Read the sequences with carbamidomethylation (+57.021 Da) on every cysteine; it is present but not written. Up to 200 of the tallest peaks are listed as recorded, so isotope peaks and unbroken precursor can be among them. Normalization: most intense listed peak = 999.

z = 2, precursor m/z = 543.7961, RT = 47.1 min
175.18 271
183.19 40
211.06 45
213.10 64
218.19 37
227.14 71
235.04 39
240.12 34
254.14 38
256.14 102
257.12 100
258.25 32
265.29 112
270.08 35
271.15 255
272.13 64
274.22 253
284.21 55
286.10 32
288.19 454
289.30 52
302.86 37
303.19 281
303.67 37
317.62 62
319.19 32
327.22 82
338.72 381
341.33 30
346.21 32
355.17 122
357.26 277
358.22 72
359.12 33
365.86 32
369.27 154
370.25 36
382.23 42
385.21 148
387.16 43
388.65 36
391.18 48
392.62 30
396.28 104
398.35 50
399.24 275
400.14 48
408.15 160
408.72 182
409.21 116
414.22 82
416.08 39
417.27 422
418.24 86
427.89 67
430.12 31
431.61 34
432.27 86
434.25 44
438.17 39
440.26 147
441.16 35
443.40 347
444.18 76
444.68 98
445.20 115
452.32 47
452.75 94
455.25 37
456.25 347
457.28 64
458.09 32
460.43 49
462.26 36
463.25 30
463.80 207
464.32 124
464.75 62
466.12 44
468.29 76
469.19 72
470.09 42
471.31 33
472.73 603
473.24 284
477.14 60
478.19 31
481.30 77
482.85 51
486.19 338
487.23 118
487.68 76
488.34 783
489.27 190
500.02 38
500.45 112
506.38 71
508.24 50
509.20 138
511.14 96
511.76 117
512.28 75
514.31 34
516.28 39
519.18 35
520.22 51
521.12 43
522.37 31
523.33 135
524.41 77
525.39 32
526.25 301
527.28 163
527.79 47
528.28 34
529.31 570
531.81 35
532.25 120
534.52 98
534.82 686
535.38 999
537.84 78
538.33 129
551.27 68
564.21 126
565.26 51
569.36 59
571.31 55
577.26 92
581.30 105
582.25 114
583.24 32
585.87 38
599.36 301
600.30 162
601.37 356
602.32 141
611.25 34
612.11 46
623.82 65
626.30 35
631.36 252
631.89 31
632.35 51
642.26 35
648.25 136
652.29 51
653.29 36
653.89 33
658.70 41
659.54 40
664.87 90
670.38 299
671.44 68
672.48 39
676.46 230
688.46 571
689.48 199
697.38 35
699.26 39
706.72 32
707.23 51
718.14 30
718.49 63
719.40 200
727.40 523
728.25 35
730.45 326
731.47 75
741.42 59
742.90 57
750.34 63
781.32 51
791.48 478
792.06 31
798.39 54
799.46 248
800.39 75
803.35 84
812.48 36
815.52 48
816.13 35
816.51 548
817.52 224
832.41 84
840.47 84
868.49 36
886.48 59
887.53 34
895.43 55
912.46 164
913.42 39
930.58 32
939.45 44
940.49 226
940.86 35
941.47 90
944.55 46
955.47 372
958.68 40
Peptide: AAQQSLAELR [99%]
Modified residues: none | Monoisotopic mass: 1085.5829 Da | Precursor error: -4.8 ppm | Species: Prymnesium parvum | Precursor neutral mass: 1085.578 Da
Fragment assignments: 175.18 (y1) | 254.14 (b3-NH3) | 271.15 (b3) | 288.19 (y2) | 382.23 (b4-NH3) | 399.24 (b4) | 400.14 (b4 M+1) | 408.72 (y7^2) | 417.27 (y3) | 418.24 (y3 M+1) | 468.29 (b5-H2O) | 472.73 (y8^2) | 486.19 (b5) | 487.23 (b5 M+1) | 488.34 (y4) | 489.27 (y4 M+1) | 534.82 (precursor-H2O^2) | 581.30 (b6-H2O) | 599.36 (b6) | 601.37 (y5) | 602.32 (y5 M+1) | 670.38 (b7) | 688.46 (y6) | 689.48 (y6 M+1) | 799.46 (b8) | 800.39 (b8 M+1) | 816.51 (y7) | 817.52 (y7 M+1) | 912.46 (b9) | 913.42 (b9 M+1) | 944.55 (y8)

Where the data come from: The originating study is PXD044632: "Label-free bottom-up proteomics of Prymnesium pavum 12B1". Sampled organism(s): Prymnesium parvum. Recorded for this sample: strain: 12B1; material: lyophilized cell pellet; extract: tryptic peptides (urea/SDS lysate). Digestion enzyme: trypsin. MS2 spectra: CID, acquired on Orbitrap Fusion. Fragment m/z values are accurate only to about 0.5.